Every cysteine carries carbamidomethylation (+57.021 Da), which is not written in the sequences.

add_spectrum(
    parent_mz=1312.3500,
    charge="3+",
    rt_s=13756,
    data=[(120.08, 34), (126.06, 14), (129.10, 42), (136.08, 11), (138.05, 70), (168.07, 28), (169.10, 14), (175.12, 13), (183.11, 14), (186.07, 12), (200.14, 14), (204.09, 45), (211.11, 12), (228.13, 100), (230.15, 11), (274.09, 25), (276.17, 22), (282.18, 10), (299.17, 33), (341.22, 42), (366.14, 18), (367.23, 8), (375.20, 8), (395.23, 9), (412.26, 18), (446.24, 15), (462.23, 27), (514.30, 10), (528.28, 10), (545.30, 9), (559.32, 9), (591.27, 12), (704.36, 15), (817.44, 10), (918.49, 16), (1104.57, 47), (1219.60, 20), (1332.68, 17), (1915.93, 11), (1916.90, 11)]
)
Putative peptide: LNLAFVANLFNKYPALTKPEN[Deamidated]QDIDWTLLEGETR
Certainty: very low, 25%
Other possibilities: LNLAFVANLFNKYPALTKPENQDIDWTLLEGETR via the M+1 peak - very low, 25%; LNLAFVANLFNKYPALTKPENQ[Deamidated]DIDWTLLEGETR - very low, 15%; LNLAFVANLFN[Deamidated]KYPALTKPENQDIDWTLLEGETR - very low, 10%
Measured neutral mass: 3934.028 Da
Marked peaks (top candidate): 175.12 -> y1; 276.17 -> y2; 462.23 -> y4; 591.27 -> y5; 704.36 -> y6; 817.44 -> y7; 918.49 -> y8; 1104.57 -> y9; 1219.60 -> y10; 1332.68 -> y11; 1916.90 -> y16; 228.13 -> b2; 341.22 -> b3; 412.26 -> b4; 559.32 -> b5; 211.11 -> b2-NH3; 395.23 -> b4-NH3; 200.14 -> a2; 169.10 -> internal-PA; 230.15 -> internal-TK; 282.18 -> internal-PAL; 299.17 -> internal-NLA; 375.20 -> internal-NLF; 446.24 -> internal-NLAF; 514.30 -> internal-WTLL; 120.08 -> imm(F); 136.08 -> imm(Y)

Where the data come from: Sample organism: Homo sapiens. Conditions of this sample: material: primary fibroblasts; treatment: interleukin 1-beta; extract: cytoplasmic fraction; method: Q Exactive, data-dependent, label-free. Proteins were digested with trypsin. Dissociation method: HCD.